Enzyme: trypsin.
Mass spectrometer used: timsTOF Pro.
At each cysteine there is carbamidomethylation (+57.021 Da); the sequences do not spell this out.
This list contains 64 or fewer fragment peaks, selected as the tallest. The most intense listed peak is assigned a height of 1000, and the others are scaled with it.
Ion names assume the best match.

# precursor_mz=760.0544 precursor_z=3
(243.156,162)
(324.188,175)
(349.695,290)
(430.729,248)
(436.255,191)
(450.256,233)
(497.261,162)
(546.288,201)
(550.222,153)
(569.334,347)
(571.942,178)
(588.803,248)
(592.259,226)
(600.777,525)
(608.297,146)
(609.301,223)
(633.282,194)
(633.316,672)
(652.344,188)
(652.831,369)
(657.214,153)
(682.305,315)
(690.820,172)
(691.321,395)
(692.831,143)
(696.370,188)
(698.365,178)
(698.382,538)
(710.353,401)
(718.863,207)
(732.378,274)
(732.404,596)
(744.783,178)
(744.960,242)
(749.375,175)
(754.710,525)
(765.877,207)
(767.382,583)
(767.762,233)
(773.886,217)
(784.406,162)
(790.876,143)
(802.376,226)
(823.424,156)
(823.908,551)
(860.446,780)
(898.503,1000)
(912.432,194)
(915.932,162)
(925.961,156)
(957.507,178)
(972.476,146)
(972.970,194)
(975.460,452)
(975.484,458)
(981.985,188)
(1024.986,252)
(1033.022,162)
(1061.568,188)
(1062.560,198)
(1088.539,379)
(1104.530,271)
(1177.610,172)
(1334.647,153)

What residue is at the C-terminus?
K (lysine).

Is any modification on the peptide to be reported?
Nope.

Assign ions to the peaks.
{"y5": 546.288, "y6": 633.316, "y7": 732.378, "y8": 860.446, "y8^2": 430.729, "y9": 975.484, "y11^2": 609.301, "y12^2": 690.820, "y14^2": 790.876, "y18^2": 1033.022, "b5": 569.334, "b6": 698.382, "b6^2": 349.695, "b8": 898.503, "b9": 1061.568, "b11^2": 652.344, "b13^2": 773.886, "b14^2": 823.424, "y11-17^2": 600.777, "y12-17^2": 682.305, "b16-17^2": 915.932, "b17-17^2": 972.476, "b17-17^2 M+1": 972.970}

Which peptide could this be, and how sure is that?
1. NVNKLESIYNQDQVSDIGNK: highly likely, 90%

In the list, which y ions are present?
y5, y6, y7, y8, y9, y11, y12, y14 and y18.

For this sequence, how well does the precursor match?
Calculation gives m/z 760.0485, hence an error of +7.7 ppm.